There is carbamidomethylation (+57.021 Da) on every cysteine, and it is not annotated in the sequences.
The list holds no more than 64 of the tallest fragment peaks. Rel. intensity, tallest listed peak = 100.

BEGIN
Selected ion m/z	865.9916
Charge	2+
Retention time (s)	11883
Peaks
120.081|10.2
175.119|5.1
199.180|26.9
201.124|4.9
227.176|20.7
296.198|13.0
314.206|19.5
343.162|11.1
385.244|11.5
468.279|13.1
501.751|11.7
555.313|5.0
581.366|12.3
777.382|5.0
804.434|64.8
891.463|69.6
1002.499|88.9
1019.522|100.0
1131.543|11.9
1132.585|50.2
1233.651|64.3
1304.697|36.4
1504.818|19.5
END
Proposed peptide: IISLATIQSPLGSQFR
Estimated probability: 99%
Calculated mass: 1729.9727 Da
Matched intensity: 86%
Bonds covered: 8 of 15
From protein: Protein translocase subunit SecD (secD, Q88PL5)
Residues: 398-413
Species: Pseudomonas putida
Measured neutral mass: 1729.969 Da
Ions assigned:
| m/z | ion |
|---|---|
| 120.08 | imm(F) |
| 175.12 | y1 |
| 199.18 | a2 |
| 201.12 | internal-IS |
| 227.18 | b2 |
| 296.20 | b3-H2O |
| 314.21 | b3 |
| 385.24 | internal-ISLA |
| 501.75 | y9-NH3++ |
| 581.37 | b6-H2O |
| 804.43 | y7 |
| 891.46 | y8 |
| 1002.50 | y9-NH3 |
| 1019.52 | y9 |
| 1233.65 | y11 |
| 1304.70 | y12 |
| 1504.82 | y14 |

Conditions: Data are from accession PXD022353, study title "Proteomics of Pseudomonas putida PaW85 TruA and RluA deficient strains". The sample was taken from Pseudomonas putida KT2440. The peptides result from digestion with trypsin. The spectra were recorded on LTQ Orbitrap XL.